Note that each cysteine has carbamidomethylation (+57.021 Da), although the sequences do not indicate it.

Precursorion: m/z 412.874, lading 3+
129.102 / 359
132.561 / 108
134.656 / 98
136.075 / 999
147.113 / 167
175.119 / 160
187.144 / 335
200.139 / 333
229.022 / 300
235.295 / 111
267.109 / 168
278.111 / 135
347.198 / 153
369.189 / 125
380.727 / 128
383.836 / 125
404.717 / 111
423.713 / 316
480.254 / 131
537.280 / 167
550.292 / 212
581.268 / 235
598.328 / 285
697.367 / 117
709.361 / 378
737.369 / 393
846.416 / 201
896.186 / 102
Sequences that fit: {"YNIHKDQYR": "almost certain"}
Mods: none; Chemical formula: C55H81N17O16; Calculated mass: 1235.6047 Da; Backbone bonds with an ion: 6 of 8; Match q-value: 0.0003; Source protein: Regulating synaptic membrane exocytosis protein 1 (RIMS1, Q86UR5); Position in protein: 1322-1330; Species: Homo sapiens; Precursor neutral mass: 1235.600 Da
Marked peaks: {"y(1)": 175.119, "y(4)": 581.268, "y(5)": 709.361, "y(6)": 846.416, "y(6)^2+": 423.713, "y(7)^2+": 480.254, "y(8)^2+": 537.280, "b(2)": 278.111, "imm Y": 136.075}

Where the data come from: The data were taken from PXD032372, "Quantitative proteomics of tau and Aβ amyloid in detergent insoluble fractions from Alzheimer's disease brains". The sample was obtained from Homo sapiens. Experimental condition: material: frontal cortex; clinical group: Alzheimer's disease. Protein digestion was performed with trypsin. Tandem mass spectra were obtained on Orbitrap Eclipse by means of HCD fragmentation.